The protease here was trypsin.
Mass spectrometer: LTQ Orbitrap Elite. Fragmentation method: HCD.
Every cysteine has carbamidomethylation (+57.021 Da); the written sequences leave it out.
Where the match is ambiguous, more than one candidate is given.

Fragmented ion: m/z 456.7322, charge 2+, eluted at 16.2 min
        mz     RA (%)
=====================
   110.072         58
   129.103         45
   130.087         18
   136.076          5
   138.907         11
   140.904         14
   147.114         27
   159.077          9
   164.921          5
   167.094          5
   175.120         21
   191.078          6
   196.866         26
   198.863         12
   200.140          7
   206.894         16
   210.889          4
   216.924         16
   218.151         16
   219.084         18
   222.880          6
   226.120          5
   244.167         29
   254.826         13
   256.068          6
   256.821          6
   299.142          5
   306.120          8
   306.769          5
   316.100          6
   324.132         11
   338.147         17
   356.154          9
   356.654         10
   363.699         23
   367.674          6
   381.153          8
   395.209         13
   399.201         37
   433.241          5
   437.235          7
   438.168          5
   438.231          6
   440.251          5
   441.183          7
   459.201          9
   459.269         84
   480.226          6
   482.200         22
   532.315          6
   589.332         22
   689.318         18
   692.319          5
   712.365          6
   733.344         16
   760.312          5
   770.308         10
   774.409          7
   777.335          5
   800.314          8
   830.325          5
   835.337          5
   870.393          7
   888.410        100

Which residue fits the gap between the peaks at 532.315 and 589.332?
The peaks are 57.017 apart, matching glycine (G) with residue mass 57.021.

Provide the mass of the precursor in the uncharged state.
In daltons, 911.450, from (m/z − 1.00728) × 2.

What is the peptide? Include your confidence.
DAHGVSQAK [very strong]

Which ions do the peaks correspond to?
110.072 is imm H; 129.103 is y1-18; 130.087 is y1-17; 147.114 is y1; 159.077 is a2; 191.078 is b4^2; 200.140 is y2-18; 218.151 is y2; 306.120 is b3-18; 324.132 is b3; 363.699 is y7^2; 381.153 is b4; 433.241 is y4; 480.226 is b5; 532.315 is y5; 589.332 is y6

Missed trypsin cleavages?
The peptide contains none.